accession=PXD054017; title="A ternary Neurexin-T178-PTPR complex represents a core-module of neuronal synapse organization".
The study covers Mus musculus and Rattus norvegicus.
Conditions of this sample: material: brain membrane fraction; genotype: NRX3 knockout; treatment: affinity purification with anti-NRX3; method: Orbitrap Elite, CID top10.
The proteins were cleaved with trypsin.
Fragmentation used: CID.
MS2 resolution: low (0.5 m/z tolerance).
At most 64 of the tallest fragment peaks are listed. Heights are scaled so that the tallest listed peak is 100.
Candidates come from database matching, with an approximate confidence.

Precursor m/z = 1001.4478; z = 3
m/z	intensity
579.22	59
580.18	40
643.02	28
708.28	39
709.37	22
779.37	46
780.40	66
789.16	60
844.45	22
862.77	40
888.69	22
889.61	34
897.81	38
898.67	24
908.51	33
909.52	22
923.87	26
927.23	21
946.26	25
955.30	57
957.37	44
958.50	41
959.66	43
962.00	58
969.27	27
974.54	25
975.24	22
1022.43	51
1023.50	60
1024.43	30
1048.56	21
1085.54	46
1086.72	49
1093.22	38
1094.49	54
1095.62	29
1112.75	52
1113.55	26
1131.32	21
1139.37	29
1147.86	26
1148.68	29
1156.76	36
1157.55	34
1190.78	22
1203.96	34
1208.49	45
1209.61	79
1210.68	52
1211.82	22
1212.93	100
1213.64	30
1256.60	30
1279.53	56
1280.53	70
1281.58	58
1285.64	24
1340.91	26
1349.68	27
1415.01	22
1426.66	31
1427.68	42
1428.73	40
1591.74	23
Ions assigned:
579.22 y4
708.28 y5 +E
779.37 y6 +A
908.51 y7 +E
1022.43 y8 +N
1208.49 y10 +DA
1279.53 y11 +A
1426.66 y12 +F
923.87 y15(2+) +Q[Deamidated]QY
959.66 y16(2+) +A
1023.50 y17(2+) +Q
844.45 b7
957.37 b8 +L
1085.54 b9 +Q
1285.64 b11 +AQ[Deamidated]
789.16 b13(2+) +QY
862.77 b14(2+) +F
897.81 b15(2+) +A
955.30 b16(2+) +D
1112.75 b19(2+) +ANE
1147.86 b20(2+) +A
1212.93 b21(2+) +E
709.37 y5 M+1
909.52 y7 M+1
Peptide: RQDLEDSLQAQ[Deamidated]QYFADANEAESWMR
Confidence: low
Other possibilities: RQDLEDSLQ[Deamidated]AQQYFADANEAESWMR [very low]; RQDLEDSLQAQQ[Deamidated]YFADANEAESWMR [very low]
Too few site-determining ions to place the modification firmly.
Precursor neutral mass: 3001.322 Da